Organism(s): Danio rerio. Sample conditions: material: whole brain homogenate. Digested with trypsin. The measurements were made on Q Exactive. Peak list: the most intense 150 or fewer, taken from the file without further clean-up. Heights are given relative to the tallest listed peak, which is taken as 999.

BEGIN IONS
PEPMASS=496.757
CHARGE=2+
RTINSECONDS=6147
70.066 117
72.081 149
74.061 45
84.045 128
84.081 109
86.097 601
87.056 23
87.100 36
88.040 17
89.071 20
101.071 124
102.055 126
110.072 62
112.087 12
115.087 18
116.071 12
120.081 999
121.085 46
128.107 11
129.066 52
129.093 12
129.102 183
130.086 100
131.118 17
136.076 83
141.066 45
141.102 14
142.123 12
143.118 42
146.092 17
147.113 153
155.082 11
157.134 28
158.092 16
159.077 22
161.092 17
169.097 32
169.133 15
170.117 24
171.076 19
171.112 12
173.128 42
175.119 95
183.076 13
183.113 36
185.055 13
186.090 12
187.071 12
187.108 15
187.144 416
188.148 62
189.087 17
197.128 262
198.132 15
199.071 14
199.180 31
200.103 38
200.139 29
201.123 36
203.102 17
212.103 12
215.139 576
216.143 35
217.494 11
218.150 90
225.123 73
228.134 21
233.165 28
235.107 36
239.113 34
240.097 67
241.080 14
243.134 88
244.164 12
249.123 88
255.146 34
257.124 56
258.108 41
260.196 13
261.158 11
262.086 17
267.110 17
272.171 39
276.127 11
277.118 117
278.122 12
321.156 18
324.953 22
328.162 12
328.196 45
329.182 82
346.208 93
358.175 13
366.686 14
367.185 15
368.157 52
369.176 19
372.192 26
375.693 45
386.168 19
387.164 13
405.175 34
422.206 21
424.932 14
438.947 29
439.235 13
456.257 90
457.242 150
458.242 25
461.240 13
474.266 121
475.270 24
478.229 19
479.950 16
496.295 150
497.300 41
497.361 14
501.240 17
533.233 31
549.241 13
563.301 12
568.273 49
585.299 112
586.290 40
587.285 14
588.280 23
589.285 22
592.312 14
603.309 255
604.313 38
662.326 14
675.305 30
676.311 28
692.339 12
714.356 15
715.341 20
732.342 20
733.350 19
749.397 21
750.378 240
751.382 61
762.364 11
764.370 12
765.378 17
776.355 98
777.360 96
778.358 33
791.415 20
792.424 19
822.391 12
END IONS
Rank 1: ELFEQQAK
Assignment confidence: secure
Modifications: none
Calculated mass: 991.4975 Da
Matched intensity: 62%
Cleavages seen: 6 of 7
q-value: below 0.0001
Stretches of unproven order: E1-L2
Explained peaks: 84.045 [immonium E-H2O], 84.081 [immonium K-NH3], 86.097 [immonium L/I], 87.100 [immonium L/I isotope], 101.071 [immonium Q], 102.055 [a1], 120.081 [immonium F], 121.085 [immonium F isotope], 129.102 [y1-H2O], 130.086 [y1-NH3], 147.113 [y1], 200.103 [internal QA], 200.139 [y2-H2O], 201.123 [y2-NH3], 215.139 [a2], 216.143 [a2 isotope], 218.150 [y2], 225.123 [b2-H2O], 233.165 [internal LF-CO], 240.097 [internal EQ-H2O], 243.134 [b2], 249.123 [internal FE-CO], 257.124 [internal QQ], 258.108 [internal EQ], 261.158 [internal LF], 277.118 [internal FE], 278.122 [internal FE isotope], 328.162 [internal QQA], 328.196 [y3-H2O], 329.182 [y3-NH3], 346.208 [y3], 366.686 [y6-H2O++], 368.157 [internal EQQ-H2O], 372.192 [b3-H2O], 375.693 [y6++], 386.168 [internal EQQ], 387.164 [internal FEQ-H2O], 405.175 [internal FEQ], 456.257 [y4-H2O], 457.242 [y4-NH3], 458.242 [y4-NH3 isotope], 474.266 [y4], 475.270 [y4 isotope], 533.233 [internal FEQQ], 585.299 [y5-H2O], 603.309 [y5], 604.313 [y5 isotope], 750.378 [y6], 751.382 [y6 isotope]